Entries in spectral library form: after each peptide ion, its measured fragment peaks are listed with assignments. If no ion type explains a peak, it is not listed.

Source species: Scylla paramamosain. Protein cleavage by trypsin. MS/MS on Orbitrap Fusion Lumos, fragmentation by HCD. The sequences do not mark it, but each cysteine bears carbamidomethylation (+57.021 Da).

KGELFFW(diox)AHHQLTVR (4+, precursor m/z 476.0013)
<pre>
110.0713; 332 Imm-H
120.0808; 999 Imm-F
158.0924; 44 y1-NH3
159.0917; 30 Imm-W
175.1189; 213 y1
181.1084; 43 internal-AH-CO
186.1235; 31 b2
187.0713; 47 internal-GE
209.1032; 74 internal-AH
257.1608; 29 y2-NH3
266.1247; 41 internal-HQ
274.1872; 48 y2
275.1251; 46 internal-HH
297.1558; 40 b3-H2O
298.1399; 75 b3-NH3
300.1556; 40 internal-GEL
315.1662; 66 b3
366.1447; 30 internal-FW(diox)
375.2351; 124 y3
377.2221; 91 y6^2
400.2555; 80 a4
411.2238; 50 b4-NH3
427.1728; 39 internal-W(diox)AH
428.2505; 146 b4
445.7512; 88 y7^2
481.2692; 27 y8^2
488.3189; 122 y4
547.3234; 49 a5
575.3185; 67 b5
581.7908; 61 y9-NH3^2
590.3044; 49 y9^2
599.3496; 46 y5-NH3
616.3773; 239 y5
663.8384; 57 y10^2
736.4089; 31 y6-NH3
753.4361; 414 y6
890.4951; 75 y7
961.5320; 54 y8
</pre>
Confidence in the match: 0.90

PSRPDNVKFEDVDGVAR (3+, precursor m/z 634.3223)
<pre>
102.0550; 49 Imm-E
112.0870; 77 Imm-R-NH3
120.0808; 450 Imm-F
157.0971; 66 a2
158.0923; 105 y1-NH3
175.1189; 510 y1
185.0919; 57 b2
213.0868; 49 internal-PD
229.1295; 125 y2-NH3
246.1560; 62 y2
249.1233; 113 internal-FE-CO
272.1242; 82 internal-VDG
277.1185; 85 internal-FE
277.1398; 58 b5^2
324.1664; 69 b3-NH3
327.1296; 81 internal-PDN
334.1613; 93 b6^2
341.1933; 186 b3
385.2198; 44 y4-NH3
392.1451; 74 internal-FED
402.2459; 999 y4
512.2719; 116 b9-H2O^2
517.2725; 236 y5
521.2767; 104 b9^2
553.2723; 516 b5
616.3409; 438 y6
639.3203; 88 a6
650.2872; 76 b6-NH3
667.3151; 899 b6
731.3676; 381 y7
738.3885; 707 a7
749.3561; 56 b7-NH3
766.3836; 326 b7
842.3996; 90 y8-H2O
860.4100; 381 y8
894.4786; 200 b8
1007.4785; 580 y9
1135.5753; 84 y10
</pre>
Confidence in the match: 0.99